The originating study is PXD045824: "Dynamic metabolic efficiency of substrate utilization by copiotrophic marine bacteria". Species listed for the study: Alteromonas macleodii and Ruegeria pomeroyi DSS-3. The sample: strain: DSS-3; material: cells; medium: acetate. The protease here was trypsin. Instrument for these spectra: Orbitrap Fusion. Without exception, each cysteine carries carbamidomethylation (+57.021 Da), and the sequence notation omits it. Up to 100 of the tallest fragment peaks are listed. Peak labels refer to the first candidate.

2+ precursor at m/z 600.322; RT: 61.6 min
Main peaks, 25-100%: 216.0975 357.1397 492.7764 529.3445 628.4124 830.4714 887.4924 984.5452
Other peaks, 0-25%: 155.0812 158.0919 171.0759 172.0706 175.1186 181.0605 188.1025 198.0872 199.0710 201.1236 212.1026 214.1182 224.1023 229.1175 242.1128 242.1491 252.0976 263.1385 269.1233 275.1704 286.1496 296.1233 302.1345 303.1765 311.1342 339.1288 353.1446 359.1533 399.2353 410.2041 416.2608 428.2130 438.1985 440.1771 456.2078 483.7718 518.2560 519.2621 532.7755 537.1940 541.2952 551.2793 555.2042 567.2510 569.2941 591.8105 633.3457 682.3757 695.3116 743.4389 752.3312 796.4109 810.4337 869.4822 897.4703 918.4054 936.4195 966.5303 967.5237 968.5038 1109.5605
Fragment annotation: 155.0812 (internal-PG) | 158.0919 (y_1-NH3) | 175.1186 (y_1) | 188.1025 (a_2) | 198.0872 (b_2-H2O) | 199.0710 (b_2-NH3) | 212.1026 (internal-NP) | 216.0975 (b_2) | 224.1023 (internal-PGS-H2O) | 242.1128 (internal-PGS) | 242.1491 (internal-LQ) | 269.1233 (internal-NPG) | 286.1496 (y_2-NH3) | 296.1233 (b_3-NH3) | 302.1345 (internal-SDV) | 303.1765 (y_2) | 353.1446 (b_4-NH3) | 357.1397 (internal-PGSD) | 359.1533 (internal-GSDV) | 399.2353 (y_3-NH3) | 416.2608 (y_3) | 440.1771 (b_5-NH3) | 456.2078 (internal-PGSDV) | 483.7718 (y_9-H2O(2+)) | 492.7764 (y_9(2+)) | 529.3445 (y_4) | 555.2042 (b_6-NH3) | 569.2941 (internal-PGSDVI) | 591.8105 (p-NH3(2+)) | 628.4124 (y_5) | 743.4389 (y_6) | 830.4714 (y_7) | 869.4822 (y_8-H2O) | 887.4924 (y_8) | 897.4703 (b_9) | 966.5303 (y_9-H2O) | 967.5237 (y_9-NH3) | 984.5452 (y_9)
Top candidate: TNPGSDVILQR (prob. 99%)
Mods: none
Molecular formula: C50H86N16O18
Calculated monoisotopic mass: 1198.6306 Da
Cleavages seen: 9 of 10
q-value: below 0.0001